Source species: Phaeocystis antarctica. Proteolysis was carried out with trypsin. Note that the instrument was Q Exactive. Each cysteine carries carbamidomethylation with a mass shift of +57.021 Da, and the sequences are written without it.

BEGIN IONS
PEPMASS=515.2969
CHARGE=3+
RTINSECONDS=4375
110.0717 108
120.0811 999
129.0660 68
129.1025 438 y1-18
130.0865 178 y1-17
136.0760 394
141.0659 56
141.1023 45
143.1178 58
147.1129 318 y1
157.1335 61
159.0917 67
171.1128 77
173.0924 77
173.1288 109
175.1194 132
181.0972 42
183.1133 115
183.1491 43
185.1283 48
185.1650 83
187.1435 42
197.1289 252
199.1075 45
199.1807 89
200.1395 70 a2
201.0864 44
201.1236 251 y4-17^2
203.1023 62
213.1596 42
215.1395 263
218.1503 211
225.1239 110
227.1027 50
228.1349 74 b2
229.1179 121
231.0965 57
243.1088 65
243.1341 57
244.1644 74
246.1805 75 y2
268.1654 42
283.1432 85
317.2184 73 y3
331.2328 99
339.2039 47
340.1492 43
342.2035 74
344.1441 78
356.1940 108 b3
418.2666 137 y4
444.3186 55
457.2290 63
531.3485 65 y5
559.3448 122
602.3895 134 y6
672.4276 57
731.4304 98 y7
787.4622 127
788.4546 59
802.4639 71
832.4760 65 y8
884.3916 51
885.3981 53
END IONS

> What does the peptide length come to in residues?
Residue count: 15.

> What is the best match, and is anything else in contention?
#1 LNQIGSVTEAITAVK (firm)

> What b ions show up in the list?
b2 and b3.

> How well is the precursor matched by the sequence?
The calculated m/z is 515.2945, so the error is +4.6 ppm.

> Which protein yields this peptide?
phosphopyruvate hydratase (PANT1444_LOCUS16980, A0A7S0F5S4), residues 417 to 431.

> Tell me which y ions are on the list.
y1, y2, y3, y4, y5, y6, y7 and y8.